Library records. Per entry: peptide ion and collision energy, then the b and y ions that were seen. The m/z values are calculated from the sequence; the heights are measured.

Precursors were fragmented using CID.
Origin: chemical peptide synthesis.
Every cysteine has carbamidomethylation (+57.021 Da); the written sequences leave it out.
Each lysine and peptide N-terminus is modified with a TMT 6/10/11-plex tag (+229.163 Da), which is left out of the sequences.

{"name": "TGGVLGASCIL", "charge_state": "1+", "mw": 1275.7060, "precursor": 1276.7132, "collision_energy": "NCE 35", "ions": [[388.239,2,"b2"],[445.261,12,"b3"],[544.329,28,"b4"],[657.413,36,"b5"],[714.435,32,"b6"],[733.391,3,"y7"],[785.472,46,"b7"],[832.460,1,"y8"],[872.504,30,"b8"],[889.481,4,"y9"],[946.503,3,"y10"],[1032.535,69,"b9"],[1145.619,100,"b10"]]}

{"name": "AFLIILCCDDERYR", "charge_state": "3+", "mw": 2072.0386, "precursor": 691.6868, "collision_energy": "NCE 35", "ions": [[247.645,30,"y3^2"],[301.207,9,"b1"],[312.167,98,"y4^2"],[338.182,18,"y2"],[369.680,53,"y5^2"],[427.194,4,"y6^2"],[448.276,13,"b2"],[494.283,5,"y3"],[507.209,12,"y7^2"],[561.360,39,"b3"],[587.224,22,"y8^2"],[623.326,10,"y4"],[643.766,9,"y9^2"],[674.444,100,"b4"],[700.308,4,"y10^2"],[738.353,6,"y5"],[756.850,8,"y11^2"],[787.528,62,"b5"],[813.392,14,"y12^2"],[853.380,2,"y6"],[868.439,30,"b12^2"],[886.927,29,"y13^2"],[900.612,26,"b6"],[949.971,14,"b13^2"],[1013.411,2,"y7"],[1060.643,5,"b7"],[1173.441,3,"y8"],[1220.673,1,"b8"],[1286.525,2,"y9"],[1335.700,16,"b9"],[1450.727,21,"b10"],[1579.770,9,"b11"]]}

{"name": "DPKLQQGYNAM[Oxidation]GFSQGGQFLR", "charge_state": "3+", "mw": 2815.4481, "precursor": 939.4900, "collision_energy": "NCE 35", "ions": [[345.197,45,"b1"],[520.829,18,"b5^2"],[584.858,18,"b6^2"],[613.369,18,"b7^2"],[677.373,18,"y6"],[694.901,18,"b8^2"],[751.922,55,"b9^2"],[787.441,55,"b10^2"],[805.432,9,"y7"],[860.958,9,"b11^2"],[889.469,18,"b12^2"],[892.464,27,"y8"],[912.592,91,"b4"],[1039.532,9,"y9"],[1040.651,9,"b5"],[1070.548,9,"b15^2"],[1096.553,27,"y10"],[1236.636,100,"y20^2"],[1243.589,9,"y11"],[1321.676,18,"b20^2"]]}

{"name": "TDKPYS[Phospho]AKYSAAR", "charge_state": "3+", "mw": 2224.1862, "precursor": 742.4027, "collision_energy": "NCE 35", "ions": [[246.156,1,"y2"],[317.193,3,"y3"],[331.218,5,"b1"],[402.255,17,"b3^2"],[404.225,7,"y4"],[446.245,96,"b2"],[450.781,1,"b4^2"],[462.777,8,"y6^2"],[498.295,51,"y7^2"],[532.313,13,"b5^2"],[567.289,34,"y5"],[581.795,4,"y8^2"],[615.812,2,"b6^2"],[651.331,5,"b7^2"],[663.326,27,"y9^2"],[803.503,18,"b3"],[829.960,12,"b8^2"],[890.482,100,"y11^2"],[900.555,3,"b4"],[911.491,12,"b9^2"],[924.546,3,"y6"],[947.995,4,"y12^2"],[955.007,2,"b10^2"],[990.526,8,"b11^2"],[995.584,12,"y7"],[1026.045,14,"b12^2"],[1063.619,3,"b5"],[1162.582,2,"y8"],[1325.645,7,"y9"],[1422.698,1,"y10"]]}

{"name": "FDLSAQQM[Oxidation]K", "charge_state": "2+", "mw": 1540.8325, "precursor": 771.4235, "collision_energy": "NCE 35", "ions": [[376.276,12,"y1"],[377.239,13,"b1"],[469.252,1,"y6^2"],[492.266,100,"b2"],[523.311,6,"y2"],[525.794,2,"y7^2"],[583.308,1,"y8^2"],[605.350,25,"b3"],[651.370,12,"y3"],[692.382,23,"b4"],[763.419,12,"b5"],[779.428,5,"y4"],[850.465,9,"y5"],[891.477,16,"b6"],[937.497,32,"y6"],[1019.536,18,"b7"],[1050.582,54,"y7"],[1165.608,13,"y8"],[1166.571,10,"b8"]]}

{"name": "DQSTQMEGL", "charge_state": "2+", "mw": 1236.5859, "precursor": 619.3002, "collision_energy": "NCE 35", "ions": [[189.123,6,"y2"],[318.166,24,"y3"],[345.197,4,"b1"],[449.206,35,"y4"],[473.256,11,"b2"],[560.288,15,"b3"],[577.265,15,"y5"],[661.335,28,"b4"],[678.313,4,"y6"],[765.345,4,"y7"],[789.394,100,"b5"],[920.435,57,"b6"],[1049.477,30,"b7"],[1106.499,15,"b8"]]}

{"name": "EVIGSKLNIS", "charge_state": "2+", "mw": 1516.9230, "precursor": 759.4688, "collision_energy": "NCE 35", "ions": [[359.213,17,"b1"],[458.281,20,"b2"],[530.832,2,"y8^2"],[536.842,18,"b6^2"],[571.365,16,"b3"],[593.384,14,"b7^2"],[628.387,8,"b4"],[650.405,100,"b8^2"],[706.948,82,"b9^2"],[715.419,12,"b5"],[803.519,4,"y5"],[890.551,4,"y6"],[947.572,26,"y7"],[1060.656,18,"y8"],[1072.677,2,"b6"],[1159.725,13,"y9"],[1185.761,1,"b7"]]}

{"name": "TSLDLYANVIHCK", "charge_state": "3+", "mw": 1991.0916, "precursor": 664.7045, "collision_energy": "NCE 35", "ions": [[331.218,3,"b1"],[337.186,49,"y3^2"],[376.276,44,"y1"],[393.728,18,"y4^2"],[418.250,2,"b2"],[443.263,9,"y5^2"],[500.284,13,"y6^2"],[531.334,5,"b3"],[535.803,4,"y7^2"],[536.306,100,"y2"],[617.334,7,"y8^2"],[646.361,89,"b4"],[673.365,85,"y3"],[728.904,30,"b11^2"],[731.390,4,"y10^2"],[759.445,46,"b5"],[786.449,50,"y4"],[787.932,27,"y11^2"],[808.919,22,"b12^2"],[885.518,8,"y5"],[922.508,17,"b6"],[993.545,14,"b7"],[999.561,3,"y6"],[1070.598,2,"y7"],[1107.588,17,"b8"],[1206.657,12,"b9"],[1319.741,18,"b10"]]}

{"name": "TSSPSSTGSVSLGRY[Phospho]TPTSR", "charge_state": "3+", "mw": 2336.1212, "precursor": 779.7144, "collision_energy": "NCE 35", "ions": [[262.151,12,"y2"],[331.218,10,"b1"],[402.668,4,"y6^2"],[418.250,12,"b2"],[460.251,56,"y4"],[505.282,42,"b3"],[509.229,18,"y8^2"],[561.299,17,"y5"],[565.771,17,"y9^2"],[602.335,5,"b4"],[609.287,44,"y10^2"],[658.822,10,"y11^2"],[689.367,24,"b5"],[702.338,13,"y12^2"],[730.848,64,"y13^2"],[804.329,17,"y6"],[824.888,12,"y15^2"],[868.404,18,"y16^2"],[877.446,24,"b7"],[888.922,20,"b15^2"],[916.931,27,"y17^2"],[934.468,12,"b8"],[939.446,100,"b16^2"],[960.430,10,"y7"],[987.972,10,"b17^2"],[1003.963,34,"y19^2"],[1017.451,22,"y8"],[1021.500,29,"b9"],[1038.496,38,"b18^2"],[1082.012,35,"b19^2"],[1120.568,24,"b10"],[1130.535,6,"y9"],[1207.600,13,"b11"],[1217.567,10,"y10"],[1316.636,2,"y11"],[1320.684,6,"b12"],[1377.706,2,"b13"],[1460.689,1,"y13"],[1648.769,2,"y15"]]}

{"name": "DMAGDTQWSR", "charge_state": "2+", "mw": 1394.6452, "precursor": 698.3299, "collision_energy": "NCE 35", "ions": [[345.197,15,"b1"],[396.685,1,"y6^2"],[448.230,4,"y3"],[476.238,9,"b2"],[547.275,10,"b3"],[576.289,3,"y4"],[604.296,5,"b4"],[677.337,100,"y5"],[719.323,87,"b5"],[792.363,3,"y6"],[820.371,5,"b6"],[849.385,8,"y7"],[920.422,11,"y8"],[948.429,17,"b7"],[1051.463,16,"y9"],[1134.509,4,"b8"],[1221.541,5,"b9"]]}